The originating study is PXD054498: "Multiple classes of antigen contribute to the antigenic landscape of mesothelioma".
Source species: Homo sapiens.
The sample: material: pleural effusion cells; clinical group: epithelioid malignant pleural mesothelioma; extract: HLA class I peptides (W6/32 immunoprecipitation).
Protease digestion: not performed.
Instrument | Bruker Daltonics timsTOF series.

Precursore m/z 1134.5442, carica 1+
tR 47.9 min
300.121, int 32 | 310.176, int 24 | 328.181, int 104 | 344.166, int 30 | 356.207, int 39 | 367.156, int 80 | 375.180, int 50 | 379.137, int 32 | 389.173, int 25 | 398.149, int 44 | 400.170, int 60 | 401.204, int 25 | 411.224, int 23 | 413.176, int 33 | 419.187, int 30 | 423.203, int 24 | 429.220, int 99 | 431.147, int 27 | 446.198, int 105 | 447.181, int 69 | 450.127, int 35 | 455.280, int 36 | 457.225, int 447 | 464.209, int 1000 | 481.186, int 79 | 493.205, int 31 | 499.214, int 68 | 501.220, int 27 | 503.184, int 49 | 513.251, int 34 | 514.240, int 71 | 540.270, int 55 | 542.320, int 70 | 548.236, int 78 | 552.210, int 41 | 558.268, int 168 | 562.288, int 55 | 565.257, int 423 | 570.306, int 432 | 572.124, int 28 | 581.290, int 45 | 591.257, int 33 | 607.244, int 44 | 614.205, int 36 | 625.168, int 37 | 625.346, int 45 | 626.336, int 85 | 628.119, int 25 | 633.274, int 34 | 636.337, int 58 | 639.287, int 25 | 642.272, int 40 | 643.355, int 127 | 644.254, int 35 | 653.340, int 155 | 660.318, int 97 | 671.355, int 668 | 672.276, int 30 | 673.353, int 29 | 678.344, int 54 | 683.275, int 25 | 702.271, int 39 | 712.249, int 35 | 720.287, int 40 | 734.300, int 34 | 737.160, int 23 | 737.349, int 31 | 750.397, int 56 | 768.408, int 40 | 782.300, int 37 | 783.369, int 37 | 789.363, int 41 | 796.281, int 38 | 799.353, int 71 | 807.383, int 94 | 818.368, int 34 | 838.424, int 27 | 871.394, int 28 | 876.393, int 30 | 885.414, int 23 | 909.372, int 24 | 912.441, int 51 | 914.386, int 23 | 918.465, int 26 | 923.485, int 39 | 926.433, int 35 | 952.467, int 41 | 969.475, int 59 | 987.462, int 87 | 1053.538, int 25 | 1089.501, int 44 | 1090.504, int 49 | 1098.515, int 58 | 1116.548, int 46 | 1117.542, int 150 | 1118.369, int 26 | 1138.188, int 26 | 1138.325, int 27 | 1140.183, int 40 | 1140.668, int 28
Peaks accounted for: 367.156 (y3) | 464.209 (y4) | 565.257 (y5) | 678.344 (y6) | 807.383 (y7) | 328.181 (b3) | 457.225 (b4) | 570.306 (b5) | 671.355 (b6) | 768.408 (b7) | 969.475 (b9) | 446.198 (y4-H2O) | 548.236 (y5-NH3) | 660.318 (y6-H2O) | 789.363 (y7-H2O) | 653.340 (b6-H2O) | 750.397 (b7-H2O) | 952.467 (b9-NH3) | 542.320 (a5) | 643.355 (a6) | 1116.548 (precursor-H2O) | 1117.542 (precursor-NH3) | 455.280 (int VIEL)
Best candidate: DVIELTPSNF
How sure: probable, 90%
Modified residues: none; Chemical formula: C51H79N11O18; Matched intensity: 58%; Backbone bonds with an ion: 6 of 9; Source protein: Protein disulfide-isomerase A6 (PDIA6, Q15084); Location: 26-35; Precursor neutral mass: 1133.537 Da; Stretches of unproven order: D1-I3, S8-N9